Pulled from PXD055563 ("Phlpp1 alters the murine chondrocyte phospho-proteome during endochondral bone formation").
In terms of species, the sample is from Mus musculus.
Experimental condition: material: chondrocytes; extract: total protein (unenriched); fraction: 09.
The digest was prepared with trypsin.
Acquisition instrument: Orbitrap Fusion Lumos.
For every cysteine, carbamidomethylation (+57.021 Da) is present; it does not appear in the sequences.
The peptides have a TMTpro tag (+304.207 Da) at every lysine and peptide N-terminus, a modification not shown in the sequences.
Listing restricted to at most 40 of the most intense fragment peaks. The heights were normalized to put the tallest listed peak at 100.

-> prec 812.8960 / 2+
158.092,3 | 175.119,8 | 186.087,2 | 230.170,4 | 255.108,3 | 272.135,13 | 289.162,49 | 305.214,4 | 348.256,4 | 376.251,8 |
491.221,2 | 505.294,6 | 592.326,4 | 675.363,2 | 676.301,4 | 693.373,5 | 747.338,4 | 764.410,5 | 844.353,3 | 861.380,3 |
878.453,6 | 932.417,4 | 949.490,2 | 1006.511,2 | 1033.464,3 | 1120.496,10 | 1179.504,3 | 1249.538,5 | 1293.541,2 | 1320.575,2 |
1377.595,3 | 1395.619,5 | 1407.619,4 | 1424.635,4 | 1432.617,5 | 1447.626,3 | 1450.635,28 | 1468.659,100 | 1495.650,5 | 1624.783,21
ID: AESTANAGQSDNR [99%]
PTMs: only the fixed ones
Formula: C57[13C]7H106N20[15N]2O27
Calculated monoisotopic mass: 1623.7773 Da
Share of listed intensity explained: 51%
Bond coverage: 11 of 12
From protein: Ankyrin repeat domain-containing protein 17 (Ankrd17, Q99NH0)
Position in protein: 220-232
Protein's organism: Mus musculus
Neutral mass: 1623.777 Da
Interpreted peaks: 175.12 -> y1 | 289.16 -> y2 | 491.22 -> y4 | 676.30 -> y6 | 747.34 -> y7 | 861.38 -> y8 | 932.42 -> y9 | 1033.46 -> y10 | 1120.50 -> y11 | 1249.54 -> y12 | 376.25 -> b1 | 505.29 -> b2 | 592.33 -> b3 | 693.37 -> b4 | 764.41 -> b5 | 878.45 -> b6 | 949.49 -> b7 | 1006.51 -> b8 | 158.09 -> y1-NH3 | 272.14 -> y2-NH3 | 844.35 -> y8-NH3 | 675.36 -> b4-H2O | 348.26 -> a1 | 1624.78 -> p | 186.09 -> int(AN) | 305.21 -> intact tag